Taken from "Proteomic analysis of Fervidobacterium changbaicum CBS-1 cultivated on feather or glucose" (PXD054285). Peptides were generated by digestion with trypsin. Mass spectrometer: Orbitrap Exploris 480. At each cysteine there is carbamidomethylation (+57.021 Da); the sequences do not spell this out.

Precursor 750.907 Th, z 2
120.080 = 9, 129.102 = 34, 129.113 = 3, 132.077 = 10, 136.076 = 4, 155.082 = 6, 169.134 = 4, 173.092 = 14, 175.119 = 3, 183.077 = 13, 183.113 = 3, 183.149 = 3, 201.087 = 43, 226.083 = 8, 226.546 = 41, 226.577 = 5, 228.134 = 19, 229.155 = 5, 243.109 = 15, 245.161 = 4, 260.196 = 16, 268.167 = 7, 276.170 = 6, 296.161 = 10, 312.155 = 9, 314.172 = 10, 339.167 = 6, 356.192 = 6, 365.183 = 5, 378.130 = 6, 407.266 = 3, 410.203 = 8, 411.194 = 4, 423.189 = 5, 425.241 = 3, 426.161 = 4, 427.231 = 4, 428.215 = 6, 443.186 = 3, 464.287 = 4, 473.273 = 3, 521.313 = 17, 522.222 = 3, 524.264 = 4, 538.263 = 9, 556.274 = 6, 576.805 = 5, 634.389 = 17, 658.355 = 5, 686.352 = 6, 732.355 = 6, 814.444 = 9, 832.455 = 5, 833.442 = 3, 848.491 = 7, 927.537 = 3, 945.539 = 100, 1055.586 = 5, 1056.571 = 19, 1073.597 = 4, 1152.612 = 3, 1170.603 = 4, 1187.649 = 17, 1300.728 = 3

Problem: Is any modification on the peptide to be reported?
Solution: No.

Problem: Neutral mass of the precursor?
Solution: Evaluating 2 × (m/z − 1.00728) gives 1499.799 Da.

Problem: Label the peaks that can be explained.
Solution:
120.08,imm(F)
173.09,a2
183.08,b2-H2O
201.09,b2
228.13,internal LN
243.11,internal NQ
260.20,y2
276.17,internal FK
296.16,b3-H2O
312.16,internal PVD
314.17,b3
356.19,internal LNQ
407.27,y3
410.20,b4-H2O
411.19,b4-NH3
425.24,internal PVDL
427.23,internal ALNQ
428.22,b4
464.29,y4
473.27,y9 2+
521.31,y5
538.26,b5-H2O
556.27,b5
634.39,y6
848.49,y8
927.54,y9-H2O
945.54,y9
1055.59,y10-H2O
1056.57,y10-NH3
1073.60,y10
1170.60,y11-NH3
1187.65,y11
1300.73,y12

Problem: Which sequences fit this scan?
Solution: EALNQPVDLGGFKL
Probability: 99%

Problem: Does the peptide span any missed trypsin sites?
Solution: Missed cleavages: 1; C-terminal to K13.

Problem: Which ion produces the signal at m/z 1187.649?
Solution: For m/z 1187.649, the assignment is y11: the last 11 residues (NQPVDLGGFKL), charge 1+.

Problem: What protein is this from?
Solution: Uncharacterized protein (CBS1_04960, A0ABX5QRW9), residues 326 to 339.

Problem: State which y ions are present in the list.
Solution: y2, y3, y4, y5, y6, y8, y9, y10, y11 and y12.